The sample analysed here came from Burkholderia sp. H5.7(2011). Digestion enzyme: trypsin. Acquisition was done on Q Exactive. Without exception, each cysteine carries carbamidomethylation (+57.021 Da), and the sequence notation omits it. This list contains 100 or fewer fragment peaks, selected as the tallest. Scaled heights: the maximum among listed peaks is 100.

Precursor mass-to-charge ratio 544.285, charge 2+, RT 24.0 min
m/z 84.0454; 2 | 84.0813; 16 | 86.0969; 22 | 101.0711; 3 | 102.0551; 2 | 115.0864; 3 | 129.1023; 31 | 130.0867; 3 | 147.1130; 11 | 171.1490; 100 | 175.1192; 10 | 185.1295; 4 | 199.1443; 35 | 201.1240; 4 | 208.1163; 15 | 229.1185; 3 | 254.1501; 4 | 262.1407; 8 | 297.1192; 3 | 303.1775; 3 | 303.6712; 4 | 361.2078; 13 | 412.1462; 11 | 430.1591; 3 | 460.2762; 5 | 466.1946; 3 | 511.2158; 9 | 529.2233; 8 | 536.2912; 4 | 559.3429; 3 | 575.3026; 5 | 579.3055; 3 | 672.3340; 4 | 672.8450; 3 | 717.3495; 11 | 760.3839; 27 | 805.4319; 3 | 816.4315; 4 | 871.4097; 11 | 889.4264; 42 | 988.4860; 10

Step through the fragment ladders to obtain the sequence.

Neutral precursor mass: 1086.555 Da, from m/z 544.285 at charge 2+.

Beginning at water plus a proton (19.018), read the y ions from the C-terminus:
y1 147.1130: +128.0952 = K
y2 262.1407: +115.0277 = D
y3 361.2078: +99.0671 = V
y4 460.2762: +99.0684 = V
y5 575.3026: +115.0264 = D
y7 760.3839: +185.0813 = possibly A + N, or G + Q (order not shown)
y8 889.4264: +129.0425 = E
y9 988.4860: +99.0596 = V
Gap from the last y ion to MH+: 99.08 = V

Putting the steps together: VVE{185.0813}DVVDK. This is not a full sequence.

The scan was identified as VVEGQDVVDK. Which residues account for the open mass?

The gap of 185.0813 is GQ, calculated 185.080.
Whole peptide: calculated 1086.556 Da, measured 1086.555.

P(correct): 99%
Annotation:
- 84.0454: immonium E-H2O
- 84.0813: immonium K-NH3
- 101.0711: immonium Q
- 102.0551: immonium E
- 129.1023: y1-H2O
- 130.0867: y1-NH3
- 147.1130: y1
- 171.1490: a2
- 199.1443: b2
- 201.1240: VE-CO internal
- 229.1185: VE internal
- 262.1407: y2
- 361.2078: y3
- 430.1591: EGQD internal
- 460.2762: y4
- 575.3026: y5
- 760.3839: y7
- 871.4097: y8-H2O
- 889.4264: y8
- 988.4860: y9